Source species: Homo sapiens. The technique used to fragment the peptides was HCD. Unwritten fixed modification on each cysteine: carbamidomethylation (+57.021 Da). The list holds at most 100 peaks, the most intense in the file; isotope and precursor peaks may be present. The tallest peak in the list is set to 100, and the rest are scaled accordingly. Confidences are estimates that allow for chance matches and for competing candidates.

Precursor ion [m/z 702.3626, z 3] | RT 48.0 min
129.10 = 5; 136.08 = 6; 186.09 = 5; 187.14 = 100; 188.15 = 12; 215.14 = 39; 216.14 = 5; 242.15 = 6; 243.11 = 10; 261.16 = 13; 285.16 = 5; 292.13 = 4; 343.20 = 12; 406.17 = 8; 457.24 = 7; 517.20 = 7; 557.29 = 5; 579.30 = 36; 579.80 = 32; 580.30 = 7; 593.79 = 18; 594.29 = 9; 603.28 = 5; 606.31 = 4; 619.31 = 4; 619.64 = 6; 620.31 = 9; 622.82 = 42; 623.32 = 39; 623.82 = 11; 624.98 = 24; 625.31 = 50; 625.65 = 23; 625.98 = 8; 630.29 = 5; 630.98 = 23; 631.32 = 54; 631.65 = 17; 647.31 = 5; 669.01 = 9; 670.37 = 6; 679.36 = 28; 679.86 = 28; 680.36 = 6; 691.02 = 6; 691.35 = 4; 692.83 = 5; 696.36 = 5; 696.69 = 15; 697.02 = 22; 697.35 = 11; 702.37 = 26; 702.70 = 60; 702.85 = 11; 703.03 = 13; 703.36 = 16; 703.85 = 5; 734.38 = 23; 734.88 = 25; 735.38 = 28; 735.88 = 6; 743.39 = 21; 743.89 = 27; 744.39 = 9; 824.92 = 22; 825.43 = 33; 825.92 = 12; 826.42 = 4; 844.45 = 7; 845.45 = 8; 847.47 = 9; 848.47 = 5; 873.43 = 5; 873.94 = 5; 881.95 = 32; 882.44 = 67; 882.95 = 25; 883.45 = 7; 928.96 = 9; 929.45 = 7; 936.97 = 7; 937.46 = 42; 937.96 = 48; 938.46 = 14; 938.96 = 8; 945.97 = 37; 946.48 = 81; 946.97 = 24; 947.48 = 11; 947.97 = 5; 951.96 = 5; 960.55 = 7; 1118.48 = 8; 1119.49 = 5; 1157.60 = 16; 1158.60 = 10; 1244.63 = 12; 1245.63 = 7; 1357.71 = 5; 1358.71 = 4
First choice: TLQNYQLSPSDHFSLINK
Match confidence: confident
Runners-up: none
Share of listed intensity explained: 70%
Protein: Protocadherin gamma-B4 (PCDHGB4, Q9UN71)
Position in protein: 166-183
Protein's organism: Homo sapiens
Observed mass: 2104.066 Da
Order not shown by the fragments: T1-L2, P9-H12, F13-I16, N17-K18
Fragment ions:
* 261.16 = y(2)
* 1157.60 = y(10)
* 579.30 = y(10)²⁺
* 1244.63 = y(11)
* 622.82 = y(11)²⁺
* 1357.71 = y(12)
* 679.36 = y(12)²⁺
* 743.39 = y(13)²⁺
* 824.92 = y(14)²⁺
* 881.95 = y(15)²⁺
* 945.97 = y(16)²⁺
* 630.98 = y(16)³⁺
* 215.14 = b(2)
* 343.20 = b(3)
* 457.24 = b(4)
* 620.31 = b(5)
* 692.83 = b(12)²⁺
* 129.10 = y(1)-H2O
* 734.38 = y(13)-H2O²⁺
* 734.88 = y(13)-NH3²⁺
* 873.43 = y(15)-NH3²⁺
* 936.97 = y(16)-H2O²⁺
* 937.46 = y(16)-NH3²⁺
* 603.28 = b(5)-NH3
* 187.14 = a(2)
* 696.36 = prec-H2O³⁺
* 696.69 = prec-NH3³⁺
* 242.15 = internal LQ
* 243.11 = internal QN
* 292.13 = internal YQ
* 406.17 = internal QNY
* 136.08 = Imm-Y
* 188.15 = a(2) iso1
* 216.14 = b(2) iso1
* 579.80 = y(10)²⁺ iso1
* 623.32 = y(11)²⁺ iso1
* 623.82 = y(11)²⁺ iso2
* 679.86 = y(12)²⁺ iso1
* 680.36 = y(12)²⁺ iso2
* 735.38 = y(13)-NH3²⁺ iso1
* 735.88 = y(13)-NH3²⁺ iso2
* 743.89 = y(13)²⁺ iso1
* 744.39 = y(13)²⁺ iso2
* 825.43 = y(14)²⁺ iso1
* 825.92 = y(14)²⁺ iso2
* 826.42 = y(14)²⁺ iso3
* 873.94 = y(15)-NH3²⁺ iso1
* 882.44 = y(15)²⁺ iso1
* 882.95 = y(15)²⁺ iso2
* 883.45 = y(15)²⁺ iso3
* 937.96 = y(16)-NH3²⁺ iso1
* 938.46 = y(16)-NH3²⁺ iso2
* 938.96 = y(16)-NH3²⁺ iso3
* 946.48 = y(16)²⁺ iso1
* 946.97 = y(16)²⁺ iso2
* 947.48 = y(16)²⁺ iso3
* 1158.60 = y(10) iso1
* 1245.63 = y(11) iso1
* 1358.71 = y(12) iso1